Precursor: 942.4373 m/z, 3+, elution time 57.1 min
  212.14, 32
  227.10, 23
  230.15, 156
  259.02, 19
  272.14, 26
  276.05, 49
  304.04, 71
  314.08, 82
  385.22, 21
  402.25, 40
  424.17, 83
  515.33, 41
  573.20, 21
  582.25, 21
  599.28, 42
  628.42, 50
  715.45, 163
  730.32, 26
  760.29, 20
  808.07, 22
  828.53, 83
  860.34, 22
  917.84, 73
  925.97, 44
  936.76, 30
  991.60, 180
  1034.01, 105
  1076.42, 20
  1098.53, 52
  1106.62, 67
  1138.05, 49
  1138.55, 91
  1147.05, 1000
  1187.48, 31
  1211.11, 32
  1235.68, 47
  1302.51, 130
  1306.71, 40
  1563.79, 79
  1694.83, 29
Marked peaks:
internal-TK-H2O	212.14
internal-PE	227.10
internal-TK	230.15
y2-NH3	272.14
a2	276.05
b2	304.04
y3-NH3	385.22
y3	402.25
y4	515.33
internal-PC[Carbamidomethyl]AED	573.20
internal-PESER	599.28
y5	628.42
y6	715.45
internal-PESERM	730.32
b12++	760.29
y7	828.53
b14++	860.34
b15++	917.84
y15++	925.97
prec-NH3+++	936.76
y8	991.60
y17++	1034.01
y18++	1098.53
y9	1106.62
y19-H2O++	1138.05
y19-NH3++	1138.55
y19++	1147.05
y20++	1211.11
y11	1306.71
y13	1563.79
y14	1694.83
Possible peptides:
* C[Pyro-carbamidomethyl]C[Carbamidomethyl]TKPESERMPC[Carbamidomethyl]AEDYLSLILNR (probable)
Precursor error: +8.8 ppm
Bonds covered: 16 of 22
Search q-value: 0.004
Protein: Albumin (ALB, B0JYQ0)

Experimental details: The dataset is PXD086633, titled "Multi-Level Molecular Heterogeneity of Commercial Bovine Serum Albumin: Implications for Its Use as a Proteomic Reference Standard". Sample species: Bos taurus. Protein digestion was performed with trypsin. Acquisition details: instrument Q Exactive, fragmentation HCD.